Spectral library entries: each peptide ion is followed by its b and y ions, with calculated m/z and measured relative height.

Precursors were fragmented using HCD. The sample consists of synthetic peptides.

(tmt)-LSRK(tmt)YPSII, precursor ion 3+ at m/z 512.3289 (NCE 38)
132.102 32 y1
245.186 18 y2
293.697 8 b3^2
343.254 16 b1
429.271 16 y4
430.286 10 b2
472.326 10 b4^2
475.300 100 y6^2
553.350 11 y7^2
553.858 13 b5^2
586.387 5 b3
592.334 5 y5
596.866 21 y8^2
602.384 6 b6^2
645.900 37 b7^2
702.442 6 b8^2
949.592 6 y6

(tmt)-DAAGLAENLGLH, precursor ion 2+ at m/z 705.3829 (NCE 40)
156.077 100 y1
269.161 9 y2
326.182 9 y3
345.197 14 b1
416.234 10 b2
439.266 2 y4
487.271 12 b3
544.293 26 b4
657.377 33 b5
728.414 23 b6
857.457 18 b7
971.500 19 b8
1084.584 4 b9
1141.605 7 b10

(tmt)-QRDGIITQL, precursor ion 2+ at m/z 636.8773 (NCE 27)
132.102 3 y1
260.160 12 y2
358.229 4 b1
361.208 20 y3
400.235 6 b5^2
456.777 21 b6^2
474.292 4 y4
507.301 22 b7^2
571.330 100 b8^2
629.357 42 b3
644.398 7 y6
799.462 8 b5
912.546 17 b6
915.526 5 y8
1013.594 12 b7

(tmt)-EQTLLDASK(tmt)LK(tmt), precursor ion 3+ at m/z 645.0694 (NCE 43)
359.213 75 b1
376.276 88 y1
423.812 7 y3^2
467.328 8 y4^2
487.271 57 b2
489.360 48 y2
502.847 100 y5^2
588.319 66 b3
616.903 11 y7^2
701.403 51 b4
722.924 13 b9^2
723.968 11 y9^2
787.998 9 y10^2
814.487 24 b5
929.514 59 b6
933.650 10 y4
1000.551 9 b7
1004.687 11 y5
1087.583 5 b8
1119.714 11 y6
1232.798 6 y7

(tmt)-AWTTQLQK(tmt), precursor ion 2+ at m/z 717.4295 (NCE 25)
301.207 100 b1
376.276 54 y1
487.287 56 b2
504.334 50 y2
588.334 28 b3
617.418 26 y3
689.382 77 b4
745.477 25 y4
817.441 35 b5
846.525 45 y5
930.525 42 b6
947.572 64 y6
1058.583 22 b7
1133.652 73 y7

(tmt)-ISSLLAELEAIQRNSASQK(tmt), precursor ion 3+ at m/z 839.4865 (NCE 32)
343.254 77 b1
376.276 100 y1
430.286 19 b2
504.334 14 y2
517.318 19 b3
574.323 5 y8^2
591.366 16 y3
630.402 30 b4
630.865 5 y9^2
662.403 16 y4
666.383 53 y10^2
743.486 33 b5
749.435 19 y5
787.447 35 y12^2
814.524 26 b6
827.490 16 b13^2
851.968 9 y13^2
863.478 26 y6
884.512 9 b14^2
887.486 23 y14^2
928.028 5 b15^2
943.566 44 b7
944.029 28 y15^2
963.547 7 b16^2
1000.570 19 y16^2
1044.087 16 y17^2
1056.650 23 b8
1071.092 9 b18^2
1087.603 84 y18^2
1147.638 9 y8
1185.693 26 b9
1256.730 9 b10
1331.759 5 y10
1369.814 5 b11
1460.802 7 y11

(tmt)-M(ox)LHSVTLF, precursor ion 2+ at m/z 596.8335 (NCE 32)
166.086 5 y1
279.170 18 y2
357.694 95 b4^2
377.206 3 b1
380.218 3 y3
407.228 49 b5^2
457.752 100 b6^2
490.290 8 b2
514.294 18 b7^2
627.349 18 b3
714.381 15 b4
813.449 10 b5
914.497 8 b6

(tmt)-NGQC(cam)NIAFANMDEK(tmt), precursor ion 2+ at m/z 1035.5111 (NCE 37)
344.213 28 b1
376.276 47 y1
401.235 14 b2
505.318 86 y2
529.293 28 b3
620.345 21 y3
689.324 22 b4
751.386 17 y4
803.367 100 b5
865.429 30 y5
916.451 59 b6
936.466 39 y6
987.488 69 b7
1083.534 41 y7
1134.556 33 b8
1154.571 55 y8
1205.594 17 b9
1267.655 13 y9
1319.636 16 b10
1381.698 8 y10
1450.677 4 b11
1541.729 11 y11
1565.704 16 b12
1694.746 5 b13
1726.809 4 y13

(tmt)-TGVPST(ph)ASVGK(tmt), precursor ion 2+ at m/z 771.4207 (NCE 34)
331.218 14 b1
376.276 16 y1
388.239 31 b2
433.297 26 y2
487.308 100 b3
532.366 9 y3
584.361 2 b4
619.398 13 y4
671.393 5 b5
690.435 30 y5
1055.534 10 y8
1211.623 1 y10

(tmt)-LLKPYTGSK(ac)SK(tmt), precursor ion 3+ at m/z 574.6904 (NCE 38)
292.720 3 b3^2
317.210 11 y3^2
360.726 4 y4^2
376.276 64 y1
439.761 8 y6^2
463.308 100 y2
521.293 6 y7^2
569.819 10 y8^2
584.433 69 b3
633.413 24 y3
720.445 32 y4
777.467 47 y5
844.549 4 b5
878.514 31 y6
1041.578 6 y7
1089.651 4 b8
1138.631 4 y8

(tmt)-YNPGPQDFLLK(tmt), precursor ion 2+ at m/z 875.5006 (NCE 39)
376.276 67 y1
393.234 61 b1
489.360 42 y2
507.276 100 b2
545.329 3 y7^2
602.444 22 y3
604.329 8 b3
622.366 12 y9^2
661.351 19 b4
679.388 2 y10^2
749.512 46 y4
864.539 13 y5
886.462 5 b6
992.598 2 y6
1001.489 18 b7
1089.651 17 y7
1146.672 10 y8
1148.557 7 b8
1243.725 30 y9
1261.641 6 b9
1357.768 4 y10
1374.725 3 b10

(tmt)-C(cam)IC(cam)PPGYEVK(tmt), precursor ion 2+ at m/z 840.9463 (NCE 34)
376.276 51 y1
390.201 81 b1
461.266 7 y6^2
475.344 25 y2
503.285 48 b2
509.792 30 y7^2
589.807 2 y8^2
604.387 14 y3
663.316 100 b3
760.368 5 b4
767.450 7 y4
824.472 14 y5
914.443 6 b6
921.524 34 y6
1018.577 89 y7
1077.506 6 b7
1178.608 22 y8
1206.548 10 b8
1291.692 8 y9
1305.617 5 b9